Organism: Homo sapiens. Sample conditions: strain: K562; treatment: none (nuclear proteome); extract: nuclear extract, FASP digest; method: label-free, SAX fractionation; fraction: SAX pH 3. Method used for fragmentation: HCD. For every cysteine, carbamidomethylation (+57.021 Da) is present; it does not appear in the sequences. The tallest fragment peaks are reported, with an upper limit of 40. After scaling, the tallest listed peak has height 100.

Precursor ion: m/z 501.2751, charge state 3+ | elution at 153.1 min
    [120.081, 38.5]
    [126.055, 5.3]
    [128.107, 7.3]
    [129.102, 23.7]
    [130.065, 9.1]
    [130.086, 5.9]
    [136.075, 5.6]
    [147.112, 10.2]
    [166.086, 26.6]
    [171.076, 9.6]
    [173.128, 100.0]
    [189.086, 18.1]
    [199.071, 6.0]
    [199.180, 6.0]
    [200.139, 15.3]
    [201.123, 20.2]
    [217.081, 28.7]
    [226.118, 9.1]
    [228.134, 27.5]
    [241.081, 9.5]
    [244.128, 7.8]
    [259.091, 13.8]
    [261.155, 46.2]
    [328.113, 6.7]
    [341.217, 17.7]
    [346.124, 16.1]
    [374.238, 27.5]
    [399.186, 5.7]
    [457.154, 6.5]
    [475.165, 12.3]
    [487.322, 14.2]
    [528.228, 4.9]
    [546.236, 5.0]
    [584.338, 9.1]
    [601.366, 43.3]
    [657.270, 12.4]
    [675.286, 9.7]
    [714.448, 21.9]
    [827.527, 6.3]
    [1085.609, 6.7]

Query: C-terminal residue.
That is lysine (K).

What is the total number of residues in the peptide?
The peptide has 13 residues.

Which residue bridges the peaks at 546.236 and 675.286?
That is a gap of 129.050, so it matches glutamate (E) (residue mass 129.043).

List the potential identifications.
#1 SISEEELLNLINK - 99%

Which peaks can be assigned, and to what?
y1 = 147.112; y2 = 261.155; y3 = 374.238; y4 = 487.322; y5 = 601.366; y6 = 714.448; y7 = 827.527; y9 = 1085.609; b2 = 201.123; b5 = 546.236; b6 = 675.286; y1-18 = 129.102; y1-17 = 130.086; y2-17 = 244.128; y5-17 = 584.338; b4-18 = 399.186; b5-18 = 528.228; b6-18 = 657.270; a2 = 173.128; int SE-28 = 189.086; int SE-18 = 199.071; int LN-28 = 200.139; int SE = 217.081; int LN = 228.134; int EE-18 = 241.081; int EE = 259.091; int SEE-18 = 328.113; int LLN = 341.217; int SEE = 346.124; int SEEE = 475.165